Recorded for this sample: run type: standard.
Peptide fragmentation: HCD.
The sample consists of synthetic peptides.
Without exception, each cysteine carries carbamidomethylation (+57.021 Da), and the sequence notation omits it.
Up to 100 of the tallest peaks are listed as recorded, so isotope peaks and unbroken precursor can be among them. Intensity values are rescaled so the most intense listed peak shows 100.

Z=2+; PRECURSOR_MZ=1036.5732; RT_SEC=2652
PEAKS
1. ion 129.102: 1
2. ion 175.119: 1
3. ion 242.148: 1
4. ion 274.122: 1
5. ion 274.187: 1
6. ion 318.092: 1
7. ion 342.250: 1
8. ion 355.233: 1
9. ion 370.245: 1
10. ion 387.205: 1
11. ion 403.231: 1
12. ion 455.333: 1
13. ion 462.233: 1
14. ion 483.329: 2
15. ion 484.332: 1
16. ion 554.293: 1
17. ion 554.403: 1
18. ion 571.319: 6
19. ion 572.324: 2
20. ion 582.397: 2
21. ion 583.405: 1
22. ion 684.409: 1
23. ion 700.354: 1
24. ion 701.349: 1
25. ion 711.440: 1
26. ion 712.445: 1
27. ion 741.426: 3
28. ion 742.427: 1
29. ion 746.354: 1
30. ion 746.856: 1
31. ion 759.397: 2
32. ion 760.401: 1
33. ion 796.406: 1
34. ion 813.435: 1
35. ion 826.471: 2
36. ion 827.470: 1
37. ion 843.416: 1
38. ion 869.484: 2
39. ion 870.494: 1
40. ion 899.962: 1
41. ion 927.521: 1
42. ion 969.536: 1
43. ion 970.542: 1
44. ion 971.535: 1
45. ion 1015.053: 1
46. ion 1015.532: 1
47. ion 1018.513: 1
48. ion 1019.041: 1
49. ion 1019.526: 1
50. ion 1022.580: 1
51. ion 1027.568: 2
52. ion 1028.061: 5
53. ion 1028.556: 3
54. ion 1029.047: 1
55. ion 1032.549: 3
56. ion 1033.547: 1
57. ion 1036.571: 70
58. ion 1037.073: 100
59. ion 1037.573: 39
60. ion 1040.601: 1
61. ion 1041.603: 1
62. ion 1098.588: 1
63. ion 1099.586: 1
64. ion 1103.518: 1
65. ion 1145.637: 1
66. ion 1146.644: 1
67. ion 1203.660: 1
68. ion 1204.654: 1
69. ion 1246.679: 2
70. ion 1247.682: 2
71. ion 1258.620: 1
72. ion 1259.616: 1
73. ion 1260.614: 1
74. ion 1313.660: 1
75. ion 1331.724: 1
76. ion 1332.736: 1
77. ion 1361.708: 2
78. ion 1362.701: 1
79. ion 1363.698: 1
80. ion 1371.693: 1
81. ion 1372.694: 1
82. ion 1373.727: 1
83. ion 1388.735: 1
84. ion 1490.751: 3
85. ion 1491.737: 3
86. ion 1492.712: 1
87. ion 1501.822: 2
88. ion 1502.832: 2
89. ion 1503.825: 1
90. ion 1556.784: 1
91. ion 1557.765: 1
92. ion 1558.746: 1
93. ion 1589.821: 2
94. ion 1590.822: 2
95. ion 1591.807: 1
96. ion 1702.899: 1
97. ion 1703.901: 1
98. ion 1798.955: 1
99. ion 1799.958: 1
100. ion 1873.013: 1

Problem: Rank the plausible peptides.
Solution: {"KAGLLVEDTLYQGLPAEVR": "99%"}

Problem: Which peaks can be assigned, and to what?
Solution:
  175.119 y1
  274.187 y2
  403.231 y3
  571.319 y5
  684.409 y6
  741.426 y7
  869.484 y8
  1032.549 y9
  1145.637 y10
  1246.679 y11
  1361.708 y12
  1490.751 y13
  1589.821 y14
  1702.899 y15
  1873.013 y17
  370.245 b4
  483.329 b5
  582.397 b6
  711.440 b7
  826.471 b8
  927.521 b9
  1040.601 b10
  1203.660 b11
  1331.724 b12
  1388.735 b13
  1501.822 b14
  1798.955 b17
  554.293 y5-NH3
  1015.532 y9-NH3
  1022.580 b10-H2O
  342.250 a4
  455.333 a5
  554.403 a6
  1027.568 parent-H2O(2+)
  1028.061 parent-NH3(2+)
  1036.571 parent(2+)
  242.148 internal-AGL
  355.233 internal-AGLL
  462.233 internal-LYQG
  484.332 b5 M+1
  572.324 y5 M+1
  583.405 b6 M+1
  712.445 b7 M+1
  742.427 y7 M+1
  827.470 b8 M+1
  870.494 y8 M+1
  1028.556 parent-NH3(2+) M+1
  1033.547 y9 M+1
  1037.073 parent(2+) M+1
  1037.573 parent(2+) M+2
  1041.603 b10 M+1
  1146.644 y10 M+1
  1204.654 b11 M+1
  1247.682 y11 M+1
  1332.736 b12 M+1
  1362.701 y12 M+1
  1363.698 y12 M+2
  1502.832 b14 M+1
  1503.825 b14 M+2
  1590.822 y14 M+1
  1703.901 y15 M+1
  1799.958 b17 M+1

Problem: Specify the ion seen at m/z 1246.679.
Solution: The signal at m/z 1246.679 corresponds to y11, namely the last 11 residues (TLYQGLPAEVR), charge 1+.